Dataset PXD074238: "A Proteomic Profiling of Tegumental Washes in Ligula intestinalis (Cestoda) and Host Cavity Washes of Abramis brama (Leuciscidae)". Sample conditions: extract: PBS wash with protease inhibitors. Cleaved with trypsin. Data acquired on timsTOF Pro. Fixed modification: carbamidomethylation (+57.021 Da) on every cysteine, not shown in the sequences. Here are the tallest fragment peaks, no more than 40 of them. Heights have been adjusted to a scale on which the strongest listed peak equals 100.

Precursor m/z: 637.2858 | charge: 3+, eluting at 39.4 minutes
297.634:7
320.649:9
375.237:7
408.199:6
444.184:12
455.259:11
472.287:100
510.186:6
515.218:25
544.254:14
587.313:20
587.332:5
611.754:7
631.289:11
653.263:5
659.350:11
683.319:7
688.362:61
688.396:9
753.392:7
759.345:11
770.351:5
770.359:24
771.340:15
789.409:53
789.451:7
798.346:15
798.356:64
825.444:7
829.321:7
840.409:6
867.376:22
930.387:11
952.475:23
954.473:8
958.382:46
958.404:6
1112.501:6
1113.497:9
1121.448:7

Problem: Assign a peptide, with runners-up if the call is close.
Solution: {"DGDRAPWCYTTDPTVR": "firm, 99%"}

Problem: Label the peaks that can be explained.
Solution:
- 297.634: b6-H2O 2+
- 375.237: y3
- 444.184: b4
- 455.259: y4-NH3
- 472.287: y4
- 515.218: b5
- 587.313: y5
- 611.754: b10 2+
- 631.289: precursor-H2O 3+
- 653.263: b11-H2O 2+
- 688.362: y6
- 770.359: a7
- 789.409: y7
- 798.356: b7
- 930.387: a8
- 952.475: y8
- 958.382: b8
- 1112.501: y9
- 1121.448: b9

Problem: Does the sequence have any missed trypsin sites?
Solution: Count: 1. Location: after R4.

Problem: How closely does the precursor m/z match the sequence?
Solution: Theoretical m/z 637.2881; mass error -3.6 ppm.

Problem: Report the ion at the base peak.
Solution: The peak at m/z 472.287 belongs to y4, i.e. the last 4 residues (PTVR), charge 1+.

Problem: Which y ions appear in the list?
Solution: y3, y4, y5, y6, y7, y8 and y9.